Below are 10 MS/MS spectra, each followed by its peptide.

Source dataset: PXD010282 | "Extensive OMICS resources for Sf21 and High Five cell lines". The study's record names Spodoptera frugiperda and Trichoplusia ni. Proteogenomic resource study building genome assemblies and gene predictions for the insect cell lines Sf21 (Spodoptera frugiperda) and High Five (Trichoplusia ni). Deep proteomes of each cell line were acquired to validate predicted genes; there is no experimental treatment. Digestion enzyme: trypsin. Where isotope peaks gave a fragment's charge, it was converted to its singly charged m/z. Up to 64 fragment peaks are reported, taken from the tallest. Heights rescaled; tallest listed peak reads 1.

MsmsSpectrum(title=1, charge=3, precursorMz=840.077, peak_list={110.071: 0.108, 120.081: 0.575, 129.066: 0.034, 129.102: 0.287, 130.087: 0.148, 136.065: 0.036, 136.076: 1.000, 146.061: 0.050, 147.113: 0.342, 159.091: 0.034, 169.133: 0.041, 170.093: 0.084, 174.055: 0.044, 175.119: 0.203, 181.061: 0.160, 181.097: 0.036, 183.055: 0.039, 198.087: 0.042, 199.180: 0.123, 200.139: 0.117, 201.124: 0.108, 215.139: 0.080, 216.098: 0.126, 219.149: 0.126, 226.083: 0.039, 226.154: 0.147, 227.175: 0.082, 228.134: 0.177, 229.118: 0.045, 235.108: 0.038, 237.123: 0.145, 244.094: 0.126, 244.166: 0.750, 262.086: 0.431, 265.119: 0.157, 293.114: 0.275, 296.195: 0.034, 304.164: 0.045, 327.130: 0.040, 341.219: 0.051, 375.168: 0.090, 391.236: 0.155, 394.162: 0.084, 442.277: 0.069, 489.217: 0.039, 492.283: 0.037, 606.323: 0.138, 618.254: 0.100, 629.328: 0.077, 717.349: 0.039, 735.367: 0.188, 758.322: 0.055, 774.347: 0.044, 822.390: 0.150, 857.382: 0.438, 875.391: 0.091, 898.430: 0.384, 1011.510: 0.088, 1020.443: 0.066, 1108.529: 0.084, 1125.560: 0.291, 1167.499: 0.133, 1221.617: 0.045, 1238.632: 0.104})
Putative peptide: NM[Oxidation]INEGVTYEILNLYENTFPK
Assignment confidence: 0.99
Other candidates: -
Interpreted peaks: 120.08 imm. F, 129.10 y1-H2O, 130.09 y1-NH3, 136.08 imm. Y, 147.11 y1, 198.09 b2-CH4SO, 199.18 internal-IL-CO, 200.14 internal-IN-CO, 201.12 internal-VT, 216.10 internal-NT, 226.08 internal-NE-H2O, 226.15 y2-H2O, 227.18 internal-IL, 228.13 internal-IN, 237.12 internal-TY-CO, 244.09 internal-NE, 244.17 y2, 262.09 b2, 265.12 internal-TY, 293.11 internal-YE, 341.22 internal-ILN, 375.17 b3, 391.24 y3, 394.16 internal-TYE, 489.22 b4, 492.28 y4, 606.32 y5, 618.25 b5, 717.35 y6-H2O, 735.37 y6, 774.35 b7, 857.38 b8-H2O, 875.39 b8, 898.43 y7, 1011.51 y8, 1020.44 b9-H2O, 1108.53 y9-NH3, 1125.56 y9, 1167.50 b10, 1221.62 y10-NH3, 1238.63 y10

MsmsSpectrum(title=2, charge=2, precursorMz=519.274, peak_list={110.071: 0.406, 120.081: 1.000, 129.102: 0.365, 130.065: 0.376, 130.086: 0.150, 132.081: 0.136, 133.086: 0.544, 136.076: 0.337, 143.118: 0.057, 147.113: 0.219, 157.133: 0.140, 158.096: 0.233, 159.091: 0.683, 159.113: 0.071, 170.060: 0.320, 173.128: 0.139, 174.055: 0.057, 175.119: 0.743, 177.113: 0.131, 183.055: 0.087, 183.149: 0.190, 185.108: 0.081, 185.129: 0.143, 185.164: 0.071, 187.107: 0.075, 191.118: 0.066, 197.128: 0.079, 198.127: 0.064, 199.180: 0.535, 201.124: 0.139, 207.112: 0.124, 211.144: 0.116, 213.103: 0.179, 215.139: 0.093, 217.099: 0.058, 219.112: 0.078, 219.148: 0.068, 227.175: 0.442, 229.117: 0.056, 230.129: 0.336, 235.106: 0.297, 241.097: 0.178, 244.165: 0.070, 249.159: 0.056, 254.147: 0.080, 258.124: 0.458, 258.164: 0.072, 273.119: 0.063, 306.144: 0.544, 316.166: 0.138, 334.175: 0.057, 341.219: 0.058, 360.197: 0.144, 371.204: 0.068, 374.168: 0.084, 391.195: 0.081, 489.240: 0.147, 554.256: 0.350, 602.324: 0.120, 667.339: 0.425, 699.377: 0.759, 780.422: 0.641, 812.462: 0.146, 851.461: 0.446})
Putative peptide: WALLYTDR
Assignment confidence: 0.99
Other candidates: -
Interpreted peaks: 136.08 imm. Y, 159.09 imm. W, 175.12 y1, 230.13 a2, 258.12 b2, 273.12 y2-NH3, 334.18 y5(2+), 371.20 b3, 374.17 y3-NH3, 391.20 y3, 554.26 y4, 667.34 y5, 780.42 y6, 851.46 y7

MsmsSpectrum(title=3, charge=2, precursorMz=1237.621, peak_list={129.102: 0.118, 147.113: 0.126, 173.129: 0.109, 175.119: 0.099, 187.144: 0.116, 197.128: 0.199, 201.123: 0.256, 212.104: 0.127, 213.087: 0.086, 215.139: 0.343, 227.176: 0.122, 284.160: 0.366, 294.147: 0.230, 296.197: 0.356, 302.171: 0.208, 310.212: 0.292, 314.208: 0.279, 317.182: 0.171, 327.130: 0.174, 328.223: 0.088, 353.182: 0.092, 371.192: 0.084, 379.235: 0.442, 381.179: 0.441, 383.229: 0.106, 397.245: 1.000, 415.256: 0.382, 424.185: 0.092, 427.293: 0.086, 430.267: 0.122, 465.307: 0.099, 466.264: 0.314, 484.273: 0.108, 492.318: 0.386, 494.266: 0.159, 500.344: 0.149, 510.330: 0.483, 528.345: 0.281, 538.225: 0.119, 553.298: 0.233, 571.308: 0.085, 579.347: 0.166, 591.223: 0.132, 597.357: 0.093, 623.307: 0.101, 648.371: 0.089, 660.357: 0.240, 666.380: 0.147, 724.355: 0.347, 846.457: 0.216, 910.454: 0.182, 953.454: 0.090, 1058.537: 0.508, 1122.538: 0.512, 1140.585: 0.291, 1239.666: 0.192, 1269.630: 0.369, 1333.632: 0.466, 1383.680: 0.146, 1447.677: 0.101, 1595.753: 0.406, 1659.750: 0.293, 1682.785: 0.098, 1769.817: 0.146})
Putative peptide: ITLSLLSSPDNPNPDSVTELSM[Oxidation]K
Assignment confidence: 0.99
Other candidates: -
Interpreted peaks: 129.10 y1-H2O, 147.11 y1, 173.13 internal-LS-CO, 187.14 a2, 197.13 b2-H2O, 201.12 internal-LS, 212.10 internal-NP, 213.09 internal-PD, 215.14 b2, 227.18 internal-LL, 284.16 internal-TLS-H2O, 294.15 y2, 296.20 internal-LSL-H2O, 302.17 internal-TLS, 310.21 b3-H2O, 314.21 internal-LSL, 317.18 y3-CH4SO, 327.13 internal-PDN, 328.22 b3, 381.18 y3, 397.25 b4-H2O, 415.26 b4, 424.19 internal-PDNP, 427.29 internal-LSLL, 430.27 y4-CH4SO, 494.27 y4, 500.34 a5, 510.33 b5-H2O, 528.35 b5, 538.23 internal-PDNPN, 623.31 y5, 660.36 y6-CH4SO, 724.36 y6, 846.46 y8-CH4SO, 910.45 y8, 1058.54 y10-CH4SO, 1122.54 y10, 1269.63 y12-CH4SO, 1333.63 y12, 1383.68 y13-CH4SO, 1447.68 y13, 1595.75 y15-CH4SO, 1659.75 y15, 1682.79 y16-CH4SO, 1769.82 y17-CH4SO

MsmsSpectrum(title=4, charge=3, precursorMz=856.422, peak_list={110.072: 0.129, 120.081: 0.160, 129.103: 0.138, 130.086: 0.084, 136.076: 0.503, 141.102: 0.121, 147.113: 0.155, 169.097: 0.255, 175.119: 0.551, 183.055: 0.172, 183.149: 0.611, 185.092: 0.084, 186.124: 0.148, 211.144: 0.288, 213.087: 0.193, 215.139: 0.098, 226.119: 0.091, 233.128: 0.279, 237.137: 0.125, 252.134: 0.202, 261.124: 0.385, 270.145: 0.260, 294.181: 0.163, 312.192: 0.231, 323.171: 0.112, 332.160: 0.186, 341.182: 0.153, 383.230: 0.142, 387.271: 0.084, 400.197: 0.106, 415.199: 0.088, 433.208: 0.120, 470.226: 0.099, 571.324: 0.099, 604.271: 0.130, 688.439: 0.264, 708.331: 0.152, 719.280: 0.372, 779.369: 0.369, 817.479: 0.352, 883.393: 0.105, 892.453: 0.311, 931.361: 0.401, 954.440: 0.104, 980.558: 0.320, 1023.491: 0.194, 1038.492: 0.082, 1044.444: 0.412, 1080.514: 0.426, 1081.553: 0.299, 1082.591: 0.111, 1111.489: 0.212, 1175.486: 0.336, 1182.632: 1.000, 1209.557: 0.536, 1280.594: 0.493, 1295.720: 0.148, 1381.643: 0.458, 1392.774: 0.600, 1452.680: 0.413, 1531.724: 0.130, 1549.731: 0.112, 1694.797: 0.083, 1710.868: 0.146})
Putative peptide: VHYM[Oxidation]GDPDLMPITTYESTILVR
Assignment confidence: 0.99
Other candidates: -
Interpreted peaks: 110.07 imm. H, 136.08 imm. Y, 175.12 y1, 237.14 b2, 294.18 internal-PIT-H2O, 312.19 internal-PIT, 387.27 y3, 400.20 b3, 688.44 y6, 719.28 b6, 817.48 y7, 931.36 b8, 1044.44 b9, 1111.49 b10-CH4SO, 1175.49 b10, 1182.63 y10, 1295.72 y11, 1392.77 y12

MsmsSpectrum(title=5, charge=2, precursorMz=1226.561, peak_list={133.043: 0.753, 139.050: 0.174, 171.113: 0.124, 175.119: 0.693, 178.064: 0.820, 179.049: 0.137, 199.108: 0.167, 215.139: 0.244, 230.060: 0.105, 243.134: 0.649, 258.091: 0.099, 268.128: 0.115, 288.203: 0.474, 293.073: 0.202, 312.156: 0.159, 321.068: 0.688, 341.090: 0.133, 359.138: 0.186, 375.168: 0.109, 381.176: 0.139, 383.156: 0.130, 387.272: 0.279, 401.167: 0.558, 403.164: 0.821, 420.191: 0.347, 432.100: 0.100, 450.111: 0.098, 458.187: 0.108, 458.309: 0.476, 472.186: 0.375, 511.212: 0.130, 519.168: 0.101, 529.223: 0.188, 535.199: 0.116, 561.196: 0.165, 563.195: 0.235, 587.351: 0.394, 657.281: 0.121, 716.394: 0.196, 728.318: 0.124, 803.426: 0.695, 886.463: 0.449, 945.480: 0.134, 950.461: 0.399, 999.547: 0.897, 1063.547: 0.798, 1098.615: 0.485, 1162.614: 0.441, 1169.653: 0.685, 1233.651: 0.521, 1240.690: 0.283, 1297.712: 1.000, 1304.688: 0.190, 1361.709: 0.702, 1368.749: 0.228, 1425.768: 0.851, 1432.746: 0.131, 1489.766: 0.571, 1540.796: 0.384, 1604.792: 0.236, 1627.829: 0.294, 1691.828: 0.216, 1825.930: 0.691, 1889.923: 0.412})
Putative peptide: LEC[Carbamidomethyl]C[Carbamidomethyl]PTSDGAGAAVLM[Oxidation]SEEAVIR
Assignment confidence: 0.99
Other candidates: -
Interpreted peaks: 133.04 imm. C(cam), 171.11 internal-AV, 175.12 y1, 199.11 internal-PT, 215.14 a2, 243.13 b2, 258.09 internal-C[Carbamidomethyl]P, 288.20 y2, 293.07 internal-C[Carbamidomethyl]C[Carbamidomethyl]-CO, 321.07 internal-C[Carbamidomethyl]C[Carbamidomethyl], 359.14 internal-C[Carbamidomethyl]PT, 375.17 a3, 387.27 y3, 401.17 internal-PTSD, 403.16 b3, 432.10 internal-EC[Carbamidomethyl]C[Carbamidomethyl]-H2O, 450.11 internal-EC[Carbamidomethyl]C[Carbamidomethyl], 458.19 internal-PTSDG, 458.31 y4, 519.17 internal-C[Carbamidomethyl]C[Carbamidomethyl]PT, 529.22 internal-PTSDGA, 535.20 a4, 563.20 b4, 587.35 y5, 716.39 y6, 803.43 y7, 886.46 y8-CH4SO, 950.46 y8, 999.55 y9-CH4SO, 1063.55 y9, 1098.62 y10-CH4SO, 1162.61 y10, 1169.65 y11-CH4SO, 1233.65 y11, 1240.69 y12-CH4SO, 1297.71 y13-CH4SO, 1304.69 y12, 1361.71 y13, 1368.75 y14-CH4SO, 1425.77 y15-CH4SO, 1432.75 y14, 1489.77 y15, 1540.80 y16-CH4SO, 1604.79 y16, 1627.83 y17-CH4SO, 1691.83 y17, 1825.93 y19-CH4SO, 1889.92 y19

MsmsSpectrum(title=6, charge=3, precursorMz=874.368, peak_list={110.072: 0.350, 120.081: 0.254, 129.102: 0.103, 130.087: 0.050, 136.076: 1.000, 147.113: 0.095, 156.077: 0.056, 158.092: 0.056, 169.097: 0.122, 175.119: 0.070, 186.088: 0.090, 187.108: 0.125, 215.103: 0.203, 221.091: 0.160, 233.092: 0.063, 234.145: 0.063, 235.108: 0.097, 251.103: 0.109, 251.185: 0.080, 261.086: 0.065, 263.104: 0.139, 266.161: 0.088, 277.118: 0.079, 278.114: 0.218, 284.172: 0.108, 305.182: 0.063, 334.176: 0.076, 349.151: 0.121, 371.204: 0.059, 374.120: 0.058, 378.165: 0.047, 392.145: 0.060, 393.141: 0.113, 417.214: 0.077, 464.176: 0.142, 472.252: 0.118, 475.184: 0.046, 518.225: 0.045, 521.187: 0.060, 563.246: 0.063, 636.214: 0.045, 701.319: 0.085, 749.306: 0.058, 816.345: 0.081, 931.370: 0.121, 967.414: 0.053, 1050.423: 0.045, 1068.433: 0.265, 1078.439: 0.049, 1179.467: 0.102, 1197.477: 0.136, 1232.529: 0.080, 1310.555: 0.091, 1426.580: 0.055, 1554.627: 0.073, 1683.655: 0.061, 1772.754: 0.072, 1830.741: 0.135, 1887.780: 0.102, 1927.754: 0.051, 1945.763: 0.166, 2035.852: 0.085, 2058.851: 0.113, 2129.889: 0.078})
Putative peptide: VDYNALDFEEDIEHDDNDTSHK
Assignment confidence: 0.99
Other candidates: -
Interpreted peaks: 110.07 imm. H, 120.08 imm. F, 129.10 y1-H2O, 130.09 y1-NH3, 136.08 imm. Y, 147.11 y1, 158.09 internal-NA-CO, 186.09 internal-NA, 187.11 a2, 215.10 b2, 235.11 internal-DF-CO, 263.10 internal-DF, 266.16 y2-H2O, 277.12 internal-FE, 278.11 internal-YN, 284.17 y2, 349.15 internal-YNA, 371.20 y3, 374.12 internal-EED, 378.17 b3, 392.15 internal-DFE, 393.14 internal-DYN, 464.18 internal-DYNA, 472.25 y4, 475.18 b4-NH3, 521.19 internal-DFEE, 563.25 b5, 701.32 y6, 816.35 y7, 931.37 y8, 1068.43 y9, 1197.48 y10, 1310.56 y11, 1554.63 y13, 1830.74 y15, 1927.75 y16-H2O, 1945.76 y16, 2058.85 y17, 2129.89 y18

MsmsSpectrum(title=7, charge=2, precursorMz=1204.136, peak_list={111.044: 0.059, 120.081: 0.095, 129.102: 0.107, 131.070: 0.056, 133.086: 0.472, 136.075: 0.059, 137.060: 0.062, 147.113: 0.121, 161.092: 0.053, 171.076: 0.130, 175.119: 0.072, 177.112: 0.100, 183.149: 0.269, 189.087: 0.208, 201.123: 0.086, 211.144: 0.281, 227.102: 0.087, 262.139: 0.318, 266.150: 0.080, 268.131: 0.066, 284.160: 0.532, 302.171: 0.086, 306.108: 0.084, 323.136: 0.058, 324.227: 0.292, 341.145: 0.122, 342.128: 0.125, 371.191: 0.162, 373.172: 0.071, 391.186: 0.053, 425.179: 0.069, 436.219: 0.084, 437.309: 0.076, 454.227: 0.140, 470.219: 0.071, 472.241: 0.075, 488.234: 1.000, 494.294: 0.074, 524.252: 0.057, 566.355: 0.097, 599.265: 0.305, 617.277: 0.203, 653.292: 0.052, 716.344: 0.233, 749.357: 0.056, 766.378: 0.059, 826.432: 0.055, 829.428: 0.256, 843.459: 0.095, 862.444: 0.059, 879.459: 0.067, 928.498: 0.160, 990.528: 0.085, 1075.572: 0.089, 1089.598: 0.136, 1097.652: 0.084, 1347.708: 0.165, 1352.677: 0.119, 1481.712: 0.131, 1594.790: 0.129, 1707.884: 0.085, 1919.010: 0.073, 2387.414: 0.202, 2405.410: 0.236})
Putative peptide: STISTPILLENYFVIVEPEDK
Assignment confidence: 0.99
Other candidates: -
Interpreted peaks: 120.08 imm. F, 129.10 y1-H2O, 136.08 imm. Y, 147.11 y1, 161.09 a2, 171.08 b2-H2O, 183.15 internal-PI-CO, 189.09 b2, 201.12 internal-IS, 211.14 internal-PI, 227.10 internal-EP, 262.14 y2, 284.16 b3-H2O, 302.17 b3, 324.23 internal-PIL, 342.13 internal-PED, 371.19 b4-H2O, 373.17 y3-H2O, 391.19 y3, 425.18 internal-NYF, 437.31 internal-PILL, 470.22 y4-H2O, 472.24 b5-H2O, 488.23 y4, 524.25 internal-NYFV, 566.36 internal-PILLE, 599.27 y5-H2O, 617.28 y5, 716.34 y6, 829.43 y7, 928.50 y8, 1075.57 y9, 1352.68 y11, 1481.71 y12, 1594.79 y13, 1707.88 y14

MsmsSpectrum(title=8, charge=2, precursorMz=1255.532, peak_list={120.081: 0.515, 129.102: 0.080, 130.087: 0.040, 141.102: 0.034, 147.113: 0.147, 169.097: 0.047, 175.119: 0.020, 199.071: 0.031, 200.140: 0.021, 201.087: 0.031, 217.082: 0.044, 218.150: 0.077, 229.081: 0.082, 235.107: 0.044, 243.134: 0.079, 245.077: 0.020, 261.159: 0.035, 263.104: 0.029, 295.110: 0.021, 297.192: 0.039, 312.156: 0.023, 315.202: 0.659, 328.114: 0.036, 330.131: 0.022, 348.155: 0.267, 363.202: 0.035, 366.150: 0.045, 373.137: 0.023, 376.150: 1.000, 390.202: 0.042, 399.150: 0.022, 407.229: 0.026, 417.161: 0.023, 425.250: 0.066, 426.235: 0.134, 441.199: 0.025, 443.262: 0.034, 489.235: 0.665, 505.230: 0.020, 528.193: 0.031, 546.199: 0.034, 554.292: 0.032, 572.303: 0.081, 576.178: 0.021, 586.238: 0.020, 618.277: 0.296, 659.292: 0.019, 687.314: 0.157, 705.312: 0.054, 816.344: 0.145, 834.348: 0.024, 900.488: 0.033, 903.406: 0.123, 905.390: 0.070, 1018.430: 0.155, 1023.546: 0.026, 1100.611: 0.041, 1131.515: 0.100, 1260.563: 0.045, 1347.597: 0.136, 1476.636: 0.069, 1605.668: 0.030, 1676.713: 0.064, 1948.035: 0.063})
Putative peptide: [Acetyl]-ADFLESEAEESEIDSEDEQPAK
Assignment confidence: 0.99
Other candidates: -
Interpreted peaks: 120.08 imm. F, 129.10 y1-H2O, 130.09 y1-NH3, 141.10 internal-PA-CO, 147.11 y1, 169.10 internal-PA, 199.07 internal-ES-H2O, 200.14 y2-H2O, 201.09 a2, 217.08 internal-ES, 218.15 y2, 229.08 b2, 235.11 internal-DF-CO, 243.13 internal-LE, 245.08 internal-ED, 261.16 internal-FL, 263.10 internal-DF, 297.19 y3-H2O, 315.20 y3, 330.13 internal-EAE, 348.16 a3, 373.14 internal-DEQ, 376.15 b3, 390.20 internal-FLE, 417.16 internal-ESEA, 425.25 y4-H2O, 426.24 y4-NH3, 443.26 y4, 489.24 b4, 505.23 internal-DFLE, 554.29 y5-H2O, 572.30 y5, 618.28 b5, 705.31 b6, 816.34 b7-H2O, 834.35 b7, 903.41 y8, 905.39 b8, 1018.43 y9, 1131.52 y10, 1260.56 y11, 1347.60 y12, 1476.64 y13, 1605.67 y14, 1676.71 y15

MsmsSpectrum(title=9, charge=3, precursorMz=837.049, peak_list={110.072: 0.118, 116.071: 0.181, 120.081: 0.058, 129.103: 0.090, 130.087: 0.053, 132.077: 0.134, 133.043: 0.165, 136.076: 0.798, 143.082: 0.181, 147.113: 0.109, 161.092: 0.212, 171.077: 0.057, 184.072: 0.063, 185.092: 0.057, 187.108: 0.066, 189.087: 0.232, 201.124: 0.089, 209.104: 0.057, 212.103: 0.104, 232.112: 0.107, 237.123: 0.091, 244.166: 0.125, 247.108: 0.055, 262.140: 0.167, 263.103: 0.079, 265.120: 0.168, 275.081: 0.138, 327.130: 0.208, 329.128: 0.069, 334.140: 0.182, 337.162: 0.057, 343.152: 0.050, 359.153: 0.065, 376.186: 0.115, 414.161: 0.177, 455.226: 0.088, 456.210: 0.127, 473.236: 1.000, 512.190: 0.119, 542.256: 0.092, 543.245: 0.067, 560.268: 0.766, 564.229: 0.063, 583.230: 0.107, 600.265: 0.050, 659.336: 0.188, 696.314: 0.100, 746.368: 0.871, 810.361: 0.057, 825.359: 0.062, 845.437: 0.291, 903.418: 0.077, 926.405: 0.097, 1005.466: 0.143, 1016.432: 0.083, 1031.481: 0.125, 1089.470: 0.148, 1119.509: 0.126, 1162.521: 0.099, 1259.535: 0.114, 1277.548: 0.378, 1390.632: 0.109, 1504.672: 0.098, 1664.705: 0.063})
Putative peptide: STYTELAHQMDINC[Carbamidomethyl]VSVSPNDK
Assignment confidence: 0.99
Other candidates: -
Interpreted peaks: 110.07 imm. H, 129.10 y1-H2O, 130.09 y1-NH3, 133.04 imm. C(cam), 136.08 imm. Y, 147.11 y1, 161.09 a2, 171.08 b2-H2O, 185.09 internal-SP, 187.11 internal-VS, 189.09 b2, 209.10 internal-AH, 212.10 internal-PN, 237.12 y4(2+), 247.11 internal-TY-H2O, 262.14 y2, 265.12 internal-TY, 275.08 internal-NC[Carbamidomethyl], 327.13 internal-PND, 334.14 b3-H2O, 337.16 internal-AHQ, 359.15 y3-NH3, 376.19 y3, 414.16 internal-SPND, 455.23 y4-H2O, 456.21 y4-NH3, 473.24 y4, 512.19 internal-HQMD, 542.26 y5-H2O, 543.25 y5-NH3, 560.27 y5, 564.23 b5-H2O, 659.34 y6, 746.37 y7, 845.44 y8, 903.42 b8, 1005.47 y9, 1031.48 b9, 1119.51 y10, 1162.52 b10, 1259.54 b11-H2O, 1277.55 b11, 1390.63 b12, 1504.67 b13, 1664.71 b14

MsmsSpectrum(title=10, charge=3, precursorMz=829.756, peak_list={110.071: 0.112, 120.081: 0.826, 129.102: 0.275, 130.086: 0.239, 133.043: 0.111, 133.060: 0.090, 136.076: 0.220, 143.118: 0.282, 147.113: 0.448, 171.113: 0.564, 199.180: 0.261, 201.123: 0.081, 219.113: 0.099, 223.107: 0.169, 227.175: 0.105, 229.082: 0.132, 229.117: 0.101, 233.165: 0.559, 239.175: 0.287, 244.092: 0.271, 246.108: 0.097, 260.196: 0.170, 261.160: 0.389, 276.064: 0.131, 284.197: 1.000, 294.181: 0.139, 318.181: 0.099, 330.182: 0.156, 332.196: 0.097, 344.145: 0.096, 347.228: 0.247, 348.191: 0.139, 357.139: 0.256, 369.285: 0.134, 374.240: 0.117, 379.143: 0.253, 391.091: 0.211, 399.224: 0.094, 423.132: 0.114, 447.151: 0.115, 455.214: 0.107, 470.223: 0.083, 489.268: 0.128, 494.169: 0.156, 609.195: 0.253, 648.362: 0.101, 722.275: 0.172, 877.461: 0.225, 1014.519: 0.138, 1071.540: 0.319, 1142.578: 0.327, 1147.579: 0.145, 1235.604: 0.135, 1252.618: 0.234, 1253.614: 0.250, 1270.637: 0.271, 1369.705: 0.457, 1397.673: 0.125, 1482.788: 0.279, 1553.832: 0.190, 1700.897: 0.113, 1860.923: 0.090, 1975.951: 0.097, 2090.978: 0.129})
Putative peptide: LGLLDDC[Carbamidomethyl]FALVQAGHTQTAESLK
Assignment confidence: 0.99
Other candidates: -
Interpreted peaks: 110.07 imm. H, 120.08 imm. F, 129.10 y1-H2O, 130.09 y1-NH3, 133.04 imm. C(cam), 143.12 a2, 147.11 y1, 171.11 b2, 199.18 internal-LL-CO, 201.12 internal-SL, 219.11 internal-FA, 227.18 internal-LL, 229.12 internal-LD, 260.20 y2, 276.06 internal-DC[Carbamidomethyl], 284.20 b3, 332.20 internal-FAL, 344.15 internal-LDD, 347.23 y3, 379.14 internal-C[Carbamidomethyl]FA, 391.09 internal-DDC[Carbamidomethyl], 399.22 internal-GLLD, 423.13 internal-DC[Carbamidomethyl]F, 494.17 internal-DC[Carbamidomethyl]FA, 648.36 y6, 877.46 y8, 1014.52 y9, 1071.54 y10, 1142.58 y11, 1252.62 y12-H2O, 1253.61 y12-NH3, 1270.64 y12, 1369.71 y13, 1482.79 y14, 1553.83 y15, 1700.90 y16, 1860.92 y17, 1975.95 y18, 2090.98 y19